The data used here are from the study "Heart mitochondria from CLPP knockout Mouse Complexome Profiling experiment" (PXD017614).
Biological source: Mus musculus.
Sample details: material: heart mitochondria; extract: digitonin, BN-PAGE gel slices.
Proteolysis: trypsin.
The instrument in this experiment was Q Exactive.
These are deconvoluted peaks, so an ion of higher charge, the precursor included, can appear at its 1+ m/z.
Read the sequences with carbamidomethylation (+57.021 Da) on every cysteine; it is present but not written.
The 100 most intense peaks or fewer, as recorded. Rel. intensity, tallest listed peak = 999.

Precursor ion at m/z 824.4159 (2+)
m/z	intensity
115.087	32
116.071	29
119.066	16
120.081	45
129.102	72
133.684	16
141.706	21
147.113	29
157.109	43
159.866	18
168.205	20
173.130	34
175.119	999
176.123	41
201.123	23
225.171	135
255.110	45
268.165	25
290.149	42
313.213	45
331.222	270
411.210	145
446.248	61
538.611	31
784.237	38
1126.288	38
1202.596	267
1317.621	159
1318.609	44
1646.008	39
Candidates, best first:
1. RLFYSTFATDDRR 0.90
PTMs: none
Monoisotopic mass: 1646.8165 Da
Mass error: +0.5 ppm
Intensity explained: 68%
From protein: Enoyl-CoA hydratase, mitochondrial (Echs1, Q8BH95)
Residues: 261-273
Observed mass: 1646.817 Da
Marked peaks:
120.081 imm F
157.109 y1-18
175.119 y1
176.123 y1 isotope
313.213 y2-18
331.222 y2
446.248 y3
1202.596 b10
1317.621 b11